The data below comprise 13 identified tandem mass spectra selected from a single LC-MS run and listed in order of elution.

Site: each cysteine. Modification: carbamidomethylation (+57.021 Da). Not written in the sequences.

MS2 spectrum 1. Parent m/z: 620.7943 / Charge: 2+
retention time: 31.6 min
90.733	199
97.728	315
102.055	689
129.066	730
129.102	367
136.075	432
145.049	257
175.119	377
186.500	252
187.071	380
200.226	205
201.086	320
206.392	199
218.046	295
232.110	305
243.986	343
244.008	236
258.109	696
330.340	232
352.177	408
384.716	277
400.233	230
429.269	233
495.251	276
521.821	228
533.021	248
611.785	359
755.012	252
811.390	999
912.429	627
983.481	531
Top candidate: AGEATSQTSNFK 90%
Ions assigned:
  495.25 y4
  811.39 y7 +SQT
  912.43 y8 +T
  983.48 y9 +A
  129.07 b2 +AG
  258.11 b3 +E
  129.10 y1-H2O
  611.79 p-H2O^2
  102.06 imm(E)

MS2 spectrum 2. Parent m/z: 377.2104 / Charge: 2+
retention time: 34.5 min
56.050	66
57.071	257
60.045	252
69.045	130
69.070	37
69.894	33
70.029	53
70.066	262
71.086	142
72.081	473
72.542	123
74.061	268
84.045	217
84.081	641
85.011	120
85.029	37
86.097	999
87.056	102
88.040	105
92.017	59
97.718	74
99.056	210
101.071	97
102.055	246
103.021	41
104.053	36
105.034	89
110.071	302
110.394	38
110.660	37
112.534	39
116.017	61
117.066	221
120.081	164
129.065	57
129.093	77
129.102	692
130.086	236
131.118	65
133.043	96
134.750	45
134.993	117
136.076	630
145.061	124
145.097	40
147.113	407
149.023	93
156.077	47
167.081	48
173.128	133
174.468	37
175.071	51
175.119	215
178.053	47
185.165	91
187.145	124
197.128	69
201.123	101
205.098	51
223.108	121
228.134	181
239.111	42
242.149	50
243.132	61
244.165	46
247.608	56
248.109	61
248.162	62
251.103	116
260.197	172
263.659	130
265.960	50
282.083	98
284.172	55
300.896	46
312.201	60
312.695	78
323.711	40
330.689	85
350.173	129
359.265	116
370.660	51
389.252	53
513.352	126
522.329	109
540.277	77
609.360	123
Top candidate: GSSYVIK 98%
Ions assigned:
  147.11 y1 +K
  260.20 y2 +I
  359.27 y3 +V
  522.33 y4 +Y
  609.36 y5 +S
  145.06 b2 +GS
  129.10 y1-H2O
  130.09 y1-NH3
  117.07 a2
  350.17 SYV internal
  60.05 imm(S)
  72.08 imm(V)
  84.08 imm(K-NH3)
  86.10 imm(L/I)
  136.08 imm(Y)

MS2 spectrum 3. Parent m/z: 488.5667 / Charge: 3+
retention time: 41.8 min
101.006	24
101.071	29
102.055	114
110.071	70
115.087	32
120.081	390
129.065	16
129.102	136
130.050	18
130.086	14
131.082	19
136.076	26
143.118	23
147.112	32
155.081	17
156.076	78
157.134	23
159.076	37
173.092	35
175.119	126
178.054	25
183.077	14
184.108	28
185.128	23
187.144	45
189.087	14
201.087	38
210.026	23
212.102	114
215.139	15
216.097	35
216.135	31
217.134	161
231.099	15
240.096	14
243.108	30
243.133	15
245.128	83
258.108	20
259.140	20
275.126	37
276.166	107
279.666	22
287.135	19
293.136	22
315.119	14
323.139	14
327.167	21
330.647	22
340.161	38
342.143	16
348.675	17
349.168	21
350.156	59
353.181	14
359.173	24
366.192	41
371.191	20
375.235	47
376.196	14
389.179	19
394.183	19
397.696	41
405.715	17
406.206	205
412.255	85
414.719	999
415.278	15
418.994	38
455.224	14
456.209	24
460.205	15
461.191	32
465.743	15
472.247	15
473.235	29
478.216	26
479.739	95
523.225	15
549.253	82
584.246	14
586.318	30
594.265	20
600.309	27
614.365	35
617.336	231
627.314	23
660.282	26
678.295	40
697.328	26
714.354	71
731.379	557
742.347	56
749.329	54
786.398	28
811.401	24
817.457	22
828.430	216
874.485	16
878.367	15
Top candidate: SKEQLEAEAQGHH 90%
Ions assigned:
  156.08 y1 +H
  293.14 y2 +H
  350.16 y3 +G
  478.22 y4 +Q
  549.25 y5 +A
  275.13 y5^2
  678.30 y6 +E
  749.33 y7 +A
  878.37 y8 +E
  216.14 b2 +SK
  173.09 b3^2 +E
  473.24 b4 +Q
  586.32 b5 +L
  786.40 b7 +EA
  460.21 y4-H2O
  461.19 y4-NH3
  231.10 y4-NH3^2
  660.28 y6-H2O
  330.65 y6-H2O^2
  327.17 b3-H2O
  455.22 b4-H2O
  456.21 b4-NH3
  101.07 imm(Q)
  102.06 imm(E)
  110.07 imm(H)
Probably co-isolated: FPNQNVTR, charge 2, m/z 488.25; its peaks: y1 175.12, b2 245.13, y2 276.17, b3 359.17, y3 375.24, y5 617.34, y6 731.38, y7 828.43

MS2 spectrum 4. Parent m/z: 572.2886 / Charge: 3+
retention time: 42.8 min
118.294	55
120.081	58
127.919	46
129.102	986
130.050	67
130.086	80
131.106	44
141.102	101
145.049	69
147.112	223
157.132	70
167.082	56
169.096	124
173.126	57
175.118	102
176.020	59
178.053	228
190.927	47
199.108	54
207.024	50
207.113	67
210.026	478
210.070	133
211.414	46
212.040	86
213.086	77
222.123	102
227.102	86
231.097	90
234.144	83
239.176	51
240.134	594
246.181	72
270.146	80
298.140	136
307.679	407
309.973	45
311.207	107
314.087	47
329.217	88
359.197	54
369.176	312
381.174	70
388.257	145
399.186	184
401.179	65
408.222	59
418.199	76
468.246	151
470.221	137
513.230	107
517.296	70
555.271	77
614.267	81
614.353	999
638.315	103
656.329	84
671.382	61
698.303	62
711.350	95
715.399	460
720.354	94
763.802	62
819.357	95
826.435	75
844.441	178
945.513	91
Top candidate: EKPATENTETPEAAVK 99%
Ions assigned:
  147.11 y1 +K
  246.18 y2 +V
  388.26 y4 +AA
  517.30 y5 +E
  614.35 y6 +P
  307.68 y6^2
  715.40 y7 +T
  844.44 y8 +E
  656.33 b6
  129.10 y1-H2O
  130.09 y1-NH3
  826.44 y8-H2O
  720.35 y14-H2O^2
  240.13 b2-H2O
  169.10 b3-H2O^2
  408.22 b4-H2O
  638.32 b6-H2O
  270.15 PAT internal
  298.14 PEA internal
  369.18 PEAA internal
  399.19 PATE internal
  468.25 PEAAV internal
  513.23 PATEN internal

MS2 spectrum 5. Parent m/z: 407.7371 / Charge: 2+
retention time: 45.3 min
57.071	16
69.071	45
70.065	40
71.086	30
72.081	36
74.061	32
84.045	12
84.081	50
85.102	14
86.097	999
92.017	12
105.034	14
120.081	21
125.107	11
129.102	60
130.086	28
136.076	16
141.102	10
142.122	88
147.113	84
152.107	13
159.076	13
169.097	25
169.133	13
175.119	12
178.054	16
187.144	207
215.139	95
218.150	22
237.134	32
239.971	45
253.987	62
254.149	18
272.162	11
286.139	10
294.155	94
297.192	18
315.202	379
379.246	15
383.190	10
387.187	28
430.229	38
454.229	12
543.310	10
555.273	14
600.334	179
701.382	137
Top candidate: ITGLDPAK 99%
Ions assigned:
  147.11 y1 +K
  218.15 y2 +A
  315.20 y3 +P
  430.23 y4 +D
  543.31 y5 +L
  600.33 y6 +G
  701.38 y7 +T
  215.14 b2 +IT
  272.16 b3 +G
  129.10 y1-H2O
  130.09 y1-NH3
  297.19 y3-H2O
  254.15 b3-H2O
  187.14 a2
  141.10 PA-CO internal
  159.08 TG internal
  169.10 PA internal
  286.14 GLD internal
  383.19 GLDP internal
  387.19 TGLD internal
  70.07 imm(P)
  74.06 imm(T)
  84.08 imm(K-NH3)
  86.10 imm(L/I)

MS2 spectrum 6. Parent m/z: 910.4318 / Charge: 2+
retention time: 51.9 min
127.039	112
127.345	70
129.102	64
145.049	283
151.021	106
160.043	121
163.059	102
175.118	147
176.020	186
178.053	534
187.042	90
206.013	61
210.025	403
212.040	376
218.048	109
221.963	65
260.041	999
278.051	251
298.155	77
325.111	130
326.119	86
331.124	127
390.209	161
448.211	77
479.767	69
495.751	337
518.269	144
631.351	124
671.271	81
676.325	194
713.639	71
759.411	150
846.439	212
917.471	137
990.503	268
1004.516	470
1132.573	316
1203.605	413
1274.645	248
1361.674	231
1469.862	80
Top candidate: SNEQSAAQSASQIQSQR 99%
Ions assigned:
  175.12 y1 +R
  390.21 y3 +SQ
  518.27 y4 +Q
  631.35 y5 +I
  759.41 y6 +Q
  846.44 y7 +S
  917.47 y8 +A
  1004.52 y9 +S
  1132.57 y10 +Q
  1203.61 y11 +A
  1274.65 y12 +A
  1361.67 y13 +S
  331.12 b3 +SNE
  671.27 b7-NH3

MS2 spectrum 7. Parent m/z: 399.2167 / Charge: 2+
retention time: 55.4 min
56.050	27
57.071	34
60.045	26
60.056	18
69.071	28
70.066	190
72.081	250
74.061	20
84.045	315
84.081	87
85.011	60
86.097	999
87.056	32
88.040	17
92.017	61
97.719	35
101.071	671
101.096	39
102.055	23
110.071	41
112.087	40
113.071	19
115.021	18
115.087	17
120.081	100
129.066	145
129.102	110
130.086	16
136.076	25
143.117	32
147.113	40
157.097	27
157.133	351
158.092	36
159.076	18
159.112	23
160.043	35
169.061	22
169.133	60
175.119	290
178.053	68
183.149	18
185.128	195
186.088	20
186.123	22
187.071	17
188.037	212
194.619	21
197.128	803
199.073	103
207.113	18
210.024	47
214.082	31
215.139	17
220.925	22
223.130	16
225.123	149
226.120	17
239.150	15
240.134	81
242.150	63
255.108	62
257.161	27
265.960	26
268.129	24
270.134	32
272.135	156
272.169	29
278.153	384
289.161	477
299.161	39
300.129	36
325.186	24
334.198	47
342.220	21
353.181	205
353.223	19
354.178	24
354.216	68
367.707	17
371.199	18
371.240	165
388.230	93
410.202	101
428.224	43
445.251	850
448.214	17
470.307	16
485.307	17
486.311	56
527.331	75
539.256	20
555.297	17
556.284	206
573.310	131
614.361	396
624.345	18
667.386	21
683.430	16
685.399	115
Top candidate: [Gln->pyro-Glu]-QIQGVNR 99%
Ions assigned:
  175.12 y1 +R
  289.16 y2 +N
  388.23 y3 +V
  445.25 y4 +G
  223.13 y4^2
  573.31 y5 +Q
  225.12 b2 +[Gln->pyro-Glu]-QI
  353.18 b3 +Q
  410.20 b4 +G
  158.09 y1-NH3
  272.14 y2-NH3
  371.20 y3-NH3
  428.22 y4-NH3
  556.28 y5-NH3
  207.11 b2-H2O
  84.05 a1
  197.13 a2
  325.19 a3
  129.10 GV-CO internal
  157.10 GV internal
  186.09 QG internal
  242.15 IQ internal
  72.08 imm(V)
  86.10 imm(L/I)
  87.06 imm(N)
  101.07 imm(Q)
  112.09 imm(R-NH3)

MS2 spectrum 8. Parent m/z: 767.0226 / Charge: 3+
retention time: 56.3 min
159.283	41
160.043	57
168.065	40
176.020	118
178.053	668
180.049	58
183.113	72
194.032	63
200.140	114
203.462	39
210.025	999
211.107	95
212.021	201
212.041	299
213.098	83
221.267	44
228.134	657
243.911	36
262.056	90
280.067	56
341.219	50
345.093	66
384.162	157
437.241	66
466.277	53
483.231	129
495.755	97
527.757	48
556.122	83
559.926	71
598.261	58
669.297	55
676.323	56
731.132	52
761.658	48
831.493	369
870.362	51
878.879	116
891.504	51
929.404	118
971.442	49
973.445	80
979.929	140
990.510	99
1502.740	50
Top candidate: LNITTTSNGNNDKEQADVGNGH 90%
Ions assigned:
  213.10 y2 +GH
  384.16 y4 +GN
  483.23 y5 +V
  598.26 y6 +D
  669.30 y7 +A
  878.88 y17^2
  929.40 y18^2 +T
  979.93 y19^2 +T
  228.13 b2 +LN
  341.22 b3 +I
  870.36 y17-NH3^2
  211.11 b2-NH3
  200.14 a2

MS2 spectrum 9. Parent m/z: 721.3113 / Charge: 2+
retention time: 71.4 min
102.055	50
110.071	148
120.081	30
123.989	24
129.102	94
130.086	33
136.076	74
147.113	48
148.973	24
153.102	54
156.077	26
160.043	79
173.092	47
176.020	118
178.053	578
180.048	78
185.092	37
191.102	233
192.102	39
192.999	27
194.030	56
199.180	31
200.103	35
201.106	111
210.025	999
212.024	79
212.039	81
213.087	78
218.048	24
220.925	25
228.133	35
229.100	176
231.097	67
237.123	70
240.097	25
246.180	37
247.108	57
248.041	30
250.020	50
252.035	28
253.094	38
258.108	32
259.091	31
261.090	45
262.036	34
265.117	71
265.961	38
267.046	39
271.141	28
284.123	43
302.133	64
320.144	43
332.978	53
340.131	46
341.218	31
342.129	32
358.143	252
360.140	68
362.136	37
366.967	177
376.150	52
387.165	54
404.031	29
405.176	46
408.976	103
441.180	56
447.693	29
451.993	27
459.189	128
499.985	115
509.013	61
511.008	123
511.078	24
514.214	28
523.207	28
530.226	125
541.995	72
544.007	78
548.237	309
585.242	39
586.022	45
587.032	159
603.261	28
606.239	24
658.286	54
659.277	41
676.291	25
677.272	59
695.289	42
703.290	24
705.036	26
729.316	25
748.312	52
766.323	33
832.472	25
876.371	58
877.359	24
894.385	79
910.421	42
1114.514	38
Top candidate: YTEETAAQPMETA 99%
Ions assigned:
  191.10 y2 +TA
  320.14 y3 +E
  548.24 y5 +PM
  676.29 y6 +Q
  265.12 b2 +YT
  523.21 b4 +EE
  695.29 b6 +TA
  766.32 b7 +A
  894.39 b8 +Q
  173.09 y2-H2O
  302.13 y3-H2O
  530.23 y5-H2O
  658.29 y6-H2O
  659.28 y6-NH3
  729.32 y7-H2O
  247.11 b2-H2O
  376.15 b3-H2O
  606.24 b5-H2O
  677.27 b6-H2O
  748.31 b7-H2O
  876.37 b8-H2O
  877.36 b8-NH3
  237.12 a2
  271.14 AAQ internal
  340.13 PME-H2O internal
  342.13 TEE-H2O internal
  358.14 PME internal
  360.14 TEE internal
  362.14 MET internal
  459.19 PMET internal
  102.06 imm(E)
  136.08 imm(Y)

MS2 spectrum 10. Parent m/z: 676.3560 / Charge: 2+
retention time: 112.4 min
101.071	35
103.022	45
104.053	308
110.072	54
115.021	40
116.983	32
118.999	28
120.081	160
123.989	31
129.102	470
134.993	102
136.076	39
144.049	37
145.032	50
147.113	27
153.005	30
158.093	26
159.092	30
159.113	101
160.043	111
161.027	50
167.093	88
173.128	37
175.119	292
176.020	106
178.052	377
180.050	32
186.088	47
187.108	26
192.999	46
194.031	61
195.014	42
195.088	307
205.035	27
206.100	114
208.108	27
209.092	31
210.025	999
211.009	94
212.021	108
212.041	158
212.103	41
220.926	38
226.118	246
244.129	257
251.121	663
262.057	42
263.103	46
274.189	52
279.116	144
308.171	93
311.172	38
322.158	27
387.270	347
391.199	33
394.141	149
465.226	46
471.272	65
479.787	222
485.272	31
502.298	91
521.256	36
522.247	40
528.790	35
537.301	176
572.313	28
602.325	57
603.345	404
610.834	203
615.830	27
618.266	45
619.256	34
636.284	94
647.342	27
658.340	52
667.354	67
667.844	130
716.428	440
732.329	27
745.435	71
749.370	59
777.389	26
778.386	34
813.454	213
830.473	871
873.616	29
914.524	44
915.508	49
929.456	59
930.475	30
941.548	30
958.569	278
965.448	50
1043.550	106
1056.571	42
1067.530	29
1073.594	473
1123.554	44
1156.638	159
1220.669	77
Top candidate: MFDKNLTDLVR 99%
Ions assigned:
  175.12 y1 +R
  274.19 y2 +V
  387.27 y3 +L
  502.30 y4 +D
  603.35 y5 +T
  716.43 y6 +L
  830.47 y7 +N
  958.57 y8 +K
  479.79 y8^2
  1073.59 y9 +D
  537.30 y9^2
  1220.67 y10 +F
  610.83 y10^2
  279.12 b2 +MF
  394.14 b3 +D
  636.28 b5 +KN
  749.37 b6 +L
  965.45 b8 +TD
  158.09 y1-NH3
  485.27 y4-NH3
  813.45 y7-NH3
  941.55 y8-NH3
  471.27 y8-NH3^2
  1056.57 y9-NH3
  528.79 y9-NH3^2
  602.33 y10-NH3^2
  618.27 b5-H2O
  619.26 b5-NH3
  251.12 a2
  667.35 p-H2O^2
  667.84 p-NH3^2
  244.13 DK internal
  263.10 FD internal
  391.20 FDK internal
  104.05 imm(M)
  120.08 imm(F)

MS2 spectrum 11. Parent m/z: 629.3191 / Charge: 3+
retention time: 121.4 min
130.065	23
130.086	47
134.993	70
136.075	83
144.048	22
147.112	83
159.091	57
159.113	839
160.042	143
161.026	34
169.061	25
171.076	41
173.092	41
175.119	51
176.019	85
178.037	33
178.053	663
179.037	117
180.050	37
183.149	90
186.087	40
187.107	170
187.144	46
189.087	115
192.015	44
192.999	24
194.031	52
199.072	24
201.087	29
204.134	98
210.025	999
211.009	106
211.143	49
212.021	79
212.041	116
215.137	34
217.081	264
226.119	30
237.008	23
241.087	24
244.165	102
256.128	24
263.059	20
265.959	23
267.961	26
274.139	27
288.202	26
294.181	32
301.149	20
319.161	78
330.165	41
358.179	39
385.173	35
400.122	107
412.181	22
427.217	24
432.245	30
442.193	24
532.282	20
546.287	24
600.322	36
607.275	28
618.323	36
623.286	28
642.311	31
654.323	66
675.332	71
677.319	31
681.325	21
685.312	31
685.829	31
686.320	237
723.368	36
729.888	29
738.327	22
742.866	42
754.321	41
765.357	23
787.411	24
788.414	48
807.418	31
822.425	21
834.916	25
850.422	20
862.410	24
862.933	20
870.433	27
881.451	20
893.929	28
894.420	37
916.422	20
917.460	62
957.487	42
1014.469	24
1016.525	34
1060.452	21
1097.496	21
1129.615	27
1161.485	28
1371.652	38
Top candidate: AEQGENKIVELEEELR 90%
Ions assigned:
  175.12 y1 +R
  288.20 y2 +L
  546.29 y4 +EE
  675.33 y5 +E
  788.41 y6 +L
  917.46 y7 +E
  1016.53 y8 +V
  1129.62 y9 +I
  201.09 b2 +AE
  870.43 b8
  834.92 y14-NH3^2
  173.09 a2
  301.15 a3

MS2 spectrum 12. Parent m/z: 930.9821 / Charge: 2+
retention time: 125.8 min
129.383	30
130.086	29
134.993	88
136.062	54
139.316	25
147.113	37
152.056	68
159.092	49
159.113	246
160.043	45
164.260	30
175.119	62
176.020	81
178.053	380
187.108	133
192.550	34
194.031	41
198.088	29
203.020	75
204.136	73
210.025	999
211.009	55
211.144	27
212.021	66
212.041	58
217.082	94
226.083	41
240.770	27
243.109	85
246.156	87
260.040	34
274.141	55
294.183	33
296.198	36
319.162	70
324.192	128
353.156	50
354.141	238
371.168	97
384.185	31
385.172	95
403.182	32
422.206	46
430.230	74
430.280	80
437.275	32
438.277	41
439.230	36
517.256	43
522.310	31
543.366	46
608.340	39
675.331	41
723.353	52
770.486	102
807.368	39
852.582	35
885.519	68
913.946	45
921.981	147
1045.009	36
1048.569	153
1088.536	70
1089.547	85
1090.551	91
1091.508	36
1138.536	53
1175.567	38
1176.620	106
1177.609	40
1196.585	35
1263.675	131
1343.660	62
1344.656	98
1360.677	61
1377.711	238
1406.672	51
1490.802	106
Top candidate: QNQINSQYDNLLALAR 99%
Ions assigned:
  175.12 y1 +R
  246.16 y2 +A
  430.28 y4 +AL
  543.37 y5 +L
  770.49 y7 +NL
  885.52 y8 +D
  1048.57 y9 +Y
  1176.62 y10 +Q
  1263.68 y11 +S
  1377.71 y12 +N
  1490.80 y13 +I
  243.11 b2 +QN
  371.17 b3 +Q
  1360.68 y12-NH3
  226.08 b2-NH3
  353.16 b3-H2O
  354.14 b3-NH3
  921.98 p-H2O^2

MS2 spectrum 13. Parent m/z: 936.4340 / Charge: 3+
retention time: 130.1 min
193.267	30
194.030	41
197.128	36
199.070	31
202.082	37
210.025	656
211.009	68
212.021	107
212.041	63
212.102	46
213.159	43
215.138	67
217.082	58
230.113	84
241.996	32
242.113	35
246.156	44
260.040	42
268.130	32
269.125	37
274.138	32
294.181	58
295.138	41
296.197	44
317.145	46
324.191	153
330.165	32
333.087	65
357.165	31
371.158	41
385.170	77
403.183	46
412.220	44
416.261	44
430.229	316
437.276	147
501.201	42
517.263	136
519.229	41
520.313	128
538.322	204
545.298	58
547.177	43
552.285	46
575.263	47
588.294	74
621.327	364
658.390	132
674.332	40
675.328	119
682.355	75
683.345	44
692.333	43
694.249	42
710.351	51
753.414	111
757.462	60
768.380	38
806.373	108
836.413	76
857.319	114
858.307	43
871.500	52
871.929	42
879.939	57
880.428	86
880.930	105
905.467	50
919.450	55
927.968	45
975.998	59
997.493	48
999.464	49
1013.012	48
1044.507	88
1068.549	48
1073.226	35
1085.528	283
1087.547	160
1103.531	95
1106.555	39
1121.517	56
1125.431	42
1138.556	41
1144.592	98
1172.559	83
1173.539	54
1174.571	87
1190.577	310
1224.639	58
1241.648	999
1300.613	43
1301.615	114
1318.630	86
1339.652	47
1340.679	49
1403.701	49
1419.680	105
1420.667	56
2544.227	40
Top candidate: CGDVDFYPNGPSTGVPGSENVIEAVAR 99%
Ions assigned:
  246.16 y2 +AR
  416.26 y4 +AV
  545.30 y5 +E
  658.39 y6 +I
  757.46 y7 +V
  871.50 y8 +N
  1144.59 y11 +GSE
  1241.65 y12 +P
  621.33 y12^2
  976.00 y20^2
  333.09 b3 +CGD
  547.18 b5 +VD
  694.25 b6 +F
  857.32 b7 +Y
  1125.43 b10 +PNG
  242.11 GPS internal
  269.13 PNG internal
  371.16 PGSE internal

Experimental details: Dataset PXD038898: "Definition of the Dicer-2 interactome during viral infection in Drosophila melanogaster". The analysed material came from Drosophila melanogaster. The study maps in vivo protein partners of Dicer-2 in adult fruit flies by anti-GFP immunoprecipitation and mass spectrometry. Dicer-2 null flies complemented with wild-type, helicase-mutant or RNase III-mutant GFP::Dicer-2 were compared with control lines (wild-type and GFP-expressing) after mock (TRIS) or Drosophila C virus injection, in triplicate. Sample conditions: material: whole adult flies; extract: anti-GFP immunoprecipitate. For digestion, trypsin was used. Acquisition was done on Q Exactive.